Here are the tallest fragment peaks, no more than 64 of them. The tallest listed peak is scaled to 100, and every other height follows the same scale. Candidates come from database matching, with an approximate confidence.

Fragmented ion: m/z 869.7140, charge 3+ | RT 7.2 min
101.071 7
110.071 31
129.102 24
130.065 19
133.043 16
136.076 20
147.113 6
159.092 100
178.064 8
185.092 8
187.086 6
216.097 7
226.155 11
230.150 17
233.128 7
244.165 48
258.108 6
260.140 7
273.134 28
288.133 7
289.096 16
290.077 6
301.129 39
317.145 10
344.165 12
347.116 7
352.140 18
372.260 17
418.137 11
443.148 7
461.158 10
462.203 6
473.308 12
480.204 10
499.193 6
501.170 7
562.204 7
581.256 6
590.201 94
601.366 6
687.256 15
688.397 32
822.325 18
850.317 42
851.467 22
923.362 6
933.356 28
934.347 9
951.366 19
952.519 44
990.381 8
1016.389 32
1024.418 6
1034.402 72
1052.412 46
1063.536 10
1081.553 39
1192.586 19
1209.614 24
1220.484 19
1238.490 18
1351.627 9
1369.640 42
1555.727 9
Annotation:
147.113 y_1 +K
244.165 y_2 +P
372.260 y_3 +K
473.308 y_4 +T
601.366 y_5 +Q
688.397 y_6 +S
851.467 y_7 +Y
1081.553 y_9 +ET
1209.614 y_10 +Q
1369.640 y_11 +C[+57.0215]
1555.727 y_12 +W
301.129 b_2 +HY
461.158 b_3 +C[+57.0215]
590.201 b_4 +E
687.256 b_5 +P
850.317 b_6 +Y
951.366 b_7 +T
1052.412 b_8 +T
1238.490 b_9 +W
129.102 y_1-18
226.155 y_2-18
1063.536 y_9-18
1192.586 y_10-17
1351.627 y_11-18
443.148 b_3-18
933.356 b_7-18
1034.402 b_8-18
1220.484 b_9-18
273.134 a_2
562.204 a_4
822.325 a_6
1024.418 a_8
216.097 SQ internal
230.150 TK internal
258.108 QE internal
260.140 TW-28 internal
288.133 TW internal
289.096 C[+57.0215]Q internal
317.145 SQT internal
347.116 WC[+57.0215] internal
418.137 C[+57.0215]QE internal
101.071 Q immonium
110.071 H immonium
133.043 C(cam) immonium
136.076 Y immonium
159.092 W immonium
Peptide call: HYC[+57.0215]EPYTTWC[+57.0215]QETYSQTKPK [99%]
Modified residues: carbamidomethylation on C3 and carbamidomethylation on C10
Chemical formula: C115H163N29O37S2
Calculated mass: 2606.1206 Da
Mass error: -0.2 ppm
Share of listed intensity explained: 83%
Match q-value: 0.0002
Measured neutral mass: 2606.120 Da
Order not fixed by the main ion series: H1-Y2, E12-T13

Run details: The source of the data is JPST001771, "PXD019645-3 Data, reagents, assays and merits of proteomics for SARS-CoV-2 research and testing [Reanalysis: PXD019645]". The sample: material: cells. The peptides result from digestion with trypsin. The instrument was Orbitrap Fusion Lumos.